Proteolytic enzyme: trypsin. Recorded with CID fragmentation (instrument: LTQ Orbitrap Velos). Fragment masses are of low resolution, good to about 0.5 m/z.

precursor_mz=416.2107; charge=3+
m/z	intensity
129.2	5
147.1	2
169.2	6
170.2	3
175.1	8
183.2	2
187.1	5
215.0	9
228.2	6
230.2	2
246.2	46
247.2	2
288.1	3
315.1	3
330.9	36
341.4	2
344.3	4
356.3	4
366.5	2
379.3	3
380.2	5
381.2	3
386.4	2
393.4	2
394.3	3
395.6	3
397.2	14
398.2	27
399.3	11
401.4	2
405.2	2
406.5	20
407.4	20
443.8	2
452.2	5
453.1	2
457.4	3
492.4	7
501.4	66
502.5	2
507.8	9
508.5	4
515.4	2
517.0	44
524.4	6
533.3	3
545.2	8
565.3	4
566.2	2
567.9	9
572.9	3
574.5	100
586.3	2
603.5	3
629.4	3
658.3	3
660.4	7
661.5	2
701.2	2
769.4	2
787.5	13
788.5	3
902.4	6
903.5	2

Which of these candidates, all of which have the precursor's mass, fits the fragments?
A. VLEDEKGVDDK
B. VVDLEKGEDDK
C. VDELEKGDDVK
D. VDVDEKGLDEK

C = VDELEKGDDVK.

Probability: 99%
Labelled peaks: 147.1 (y1), 246.2 (y2), 533.3 (y5), 330.9 (y6^2), 452.2 (y8^2), 517.0 (y9^2), 574.5 (y10^2), 215.0 (b2), 457.4 (b4), 586.3 (b5), 501.4 (b9^2), 228.2 (y2-H2O), 507.8 (y9-H2O^2), 187.1 (a2)